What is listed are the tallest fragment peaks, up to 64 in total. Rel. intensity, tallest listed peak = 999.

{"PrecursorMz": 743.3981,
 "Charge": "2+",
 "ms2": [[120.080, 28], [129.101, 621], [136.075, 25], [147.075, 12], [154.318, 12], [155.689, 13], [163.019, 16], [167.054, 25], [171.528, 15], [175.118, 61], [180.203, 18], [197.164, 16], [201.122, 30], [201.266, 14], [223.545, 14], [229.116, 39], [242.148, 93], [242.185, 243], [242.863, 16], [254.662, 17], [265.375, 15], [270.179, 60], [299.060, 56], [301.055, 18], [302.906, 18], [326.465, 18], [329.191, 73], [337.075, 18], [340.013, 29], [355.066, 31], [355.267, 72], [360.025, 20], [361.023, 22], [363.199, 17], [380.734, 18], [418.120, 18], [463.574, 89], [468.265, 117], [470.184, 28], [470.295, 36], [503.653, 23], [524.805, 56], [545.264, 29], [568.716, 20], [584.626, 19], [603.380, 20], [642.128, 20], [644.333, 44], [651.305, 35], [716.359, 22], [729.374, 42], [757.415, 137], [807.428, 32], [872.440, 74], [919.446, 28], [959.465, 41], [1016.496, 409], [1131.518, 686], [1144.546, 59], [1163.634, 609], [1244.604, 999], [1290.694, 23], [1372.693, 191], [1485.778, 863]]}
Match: LKIDGSDIVSEGPR, probability 99%
Mods: none; Monoisotopic mass: 1484.7835 Da; Precursor error: -1.2 ppm; Explained intensity: 62%; Precursor neutral mass: 1484.782 Da; Residues whose order the peaks leave open: S10-E11, G12-P13
Interpreted peaks: 1244.604 = y12, 1485.778 = parent, 1131.518 = y11, 1016.496 = y10, 242.185 = b2, 1372.693 = y13, 757.415 = y7, 872.440 = y8, 329.191 = y3, 355.267 = b3, 175.118 = y1, 644.333 = y6, 729.374 = b7, 959.465 = y9, 229.116 = internal ID, 470.295 = b4, 201.122 = internal ID-28, 545.264 = y5

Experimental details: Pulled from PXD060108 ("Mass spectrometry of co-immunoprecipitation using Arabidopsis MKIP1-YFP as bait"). organism=Arabidopsis thaliana. Recorded for this sample: strain: Col-0; extract: anti-YFP co-immunoprecipitate. Digest: trypsin. Acquisition instrument: Q Exactive. Fragments with a clear isotope pattern were recalculated as singly charged ions.